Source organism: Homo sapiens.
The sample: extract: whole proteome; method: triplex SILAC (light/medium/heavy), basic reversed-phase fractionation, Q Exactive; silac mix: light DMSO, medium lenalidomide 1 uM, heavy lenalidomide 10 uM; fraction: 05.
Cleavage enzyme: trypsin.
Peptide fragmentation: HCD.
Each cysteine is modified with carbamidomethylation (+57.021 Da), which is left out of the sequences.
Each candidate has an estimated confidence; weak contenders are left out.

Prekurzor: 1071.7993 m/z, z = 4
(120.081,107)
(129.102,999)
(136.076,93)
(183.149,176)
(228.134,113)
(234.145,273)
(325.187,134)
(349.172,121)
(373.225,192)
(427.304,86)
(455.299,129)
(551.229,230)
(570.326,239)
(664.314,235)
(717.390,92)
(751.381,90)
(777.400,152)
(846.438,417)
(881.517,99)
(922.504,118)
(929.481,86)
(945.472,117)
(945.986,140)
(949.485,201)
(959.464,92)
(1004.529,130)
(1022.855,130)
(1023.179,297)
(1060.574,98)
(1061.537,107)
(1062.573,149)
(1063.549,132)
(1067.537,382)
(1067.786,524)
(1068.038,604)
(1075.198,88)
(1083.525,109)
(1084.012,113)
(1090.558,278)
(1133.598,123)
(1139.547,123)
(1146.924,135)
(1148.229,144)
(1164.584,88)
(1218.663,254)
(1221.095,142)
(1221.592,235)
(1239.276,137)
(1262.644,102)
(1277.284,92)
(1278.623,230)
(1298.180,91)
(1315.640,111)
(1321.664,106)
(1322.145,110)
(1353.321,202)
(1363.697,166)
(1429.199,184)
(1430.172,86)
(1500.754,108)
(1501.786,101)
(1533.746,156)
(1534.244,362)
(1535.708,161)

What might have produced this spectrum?
KVNIDFEPFKPINTSLYLCDNKFHTEALTALLSDDSK, 0.99

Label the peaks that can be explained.
120.081 Imm-F, 129.102 y1-H2O, 136.076 Imm-Y, 228.134 int(NI), 234.145 y2, 325.187 b3-NH3, 349.172 y3, 373.225 int(PFK), 427.304 a4, 455.299 b4, 551.229 y5, 570.326 b5, 664.314 y6, 717.390 b6, 777.400 y7, 846.438 b7, 922.504 b16²⁺, 945.472 y17²⁺, 949.485 y9, 1022.855 y27³⁺, 1060.574 b18²⁺, 1062.573 y10, 1067.537 p-NH3⁴⁺, 1067.786 p-NH3⁴⁺ 13C, 1068.038 p-NH3⁴⁺ 13C2, 1090.558 b9, 1133.598 y11, 1139.547 y20²⁺, 1146.924 y30³⁺, 1218.663 b10, 1221.095 y21²⁺, 1221.592 y21²⁺ 13C, 1262.644 y12, 1277.284 y33³⁺, 1363.697 y13, 1500.754 y14, 1533.746 y27²⁺, 1534.244 y27²⁺ 13C

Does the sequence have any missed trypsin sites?
Yes; the enzyme missed 2, after K1 and K22.

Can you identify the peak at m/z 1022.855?
The peak at m/z 1022.855 is assigned to y27³⁺, which represents the last 27 residues (PINTSLYLCDNKFHTEALTALLSDDSK), charge 3+.

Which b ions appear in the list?
b4, b5, b6, b7, b9, b10, b16 and b18.

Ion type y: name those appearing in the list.
y2, y3, y5, y6, y7, y9, y10, y11, y12, y13, y14, y17, y20, y21, y27, y30 and y33.